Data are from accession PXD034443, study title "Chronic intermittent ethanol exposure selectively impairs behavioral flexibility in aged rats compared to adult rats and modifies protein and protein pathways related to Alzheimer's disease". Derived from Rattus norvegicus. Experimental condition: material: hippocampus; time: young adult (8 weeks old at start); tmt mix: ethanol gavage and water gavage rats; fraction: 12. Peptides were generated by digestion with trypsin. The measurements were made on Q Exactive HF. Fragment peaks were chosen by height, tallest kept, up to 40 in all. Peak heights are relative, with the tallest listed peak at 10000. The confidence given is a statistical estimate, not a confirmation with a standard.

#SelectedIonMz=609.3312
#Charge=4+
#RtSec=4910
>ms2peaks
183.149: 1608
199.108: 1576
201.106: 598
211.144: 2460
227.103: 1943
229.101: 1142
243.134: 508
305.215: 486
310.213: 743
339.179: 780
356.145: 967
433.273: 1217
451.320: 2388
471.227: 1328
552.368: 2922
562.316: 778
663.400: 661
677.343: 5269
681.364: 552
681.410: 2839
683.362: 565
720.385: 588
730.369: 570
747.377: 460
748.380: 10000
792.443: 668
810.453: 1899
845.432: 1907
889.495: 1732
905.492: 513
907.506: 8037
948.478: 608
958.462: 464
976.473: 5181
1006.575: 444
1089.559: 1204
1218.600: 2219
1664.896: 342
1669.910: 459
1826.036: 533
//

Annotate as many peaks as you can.
451.320 y1 | 552.368 y2 | 681.410 y3 | 810.453 y4 | 907.506 y5 | 1006.575 y6 | 433.273 b1 | 562.316 b2 | 677.343 b3 | 748.380 b4 | 845.432 b5 | 976.473 b6 | 1089.559 b7 | 1218.600 b8 | 663.400 y3-18 | 792.443 y4-18 | 889.495 y5-18 | 1669.910 y12-17 | 730.369 b4-18 | 958.462 b6-18 | 720.385 a4 | 948.478 a6 | 183.149 int PL-28 | 199.108 int EP-28 | 201.106 int PM-28 | 211.144 int PL | 227.103 int EP | 229.101 int PM | 243.134 int IE | 310.213 int PLV | 356.145 int PEE | 471.227 int PMIE | 681.364 int PMIEPL | 305.215 intact tag

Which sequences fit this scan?
(+304.21)-QEDAPMIEPLVPEETK(+304.21)
Conf.: secure, 99%

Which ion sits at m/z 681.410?
That's y3 at m/z 681.410, in other words the last 3 residues (ETK), charge 1+.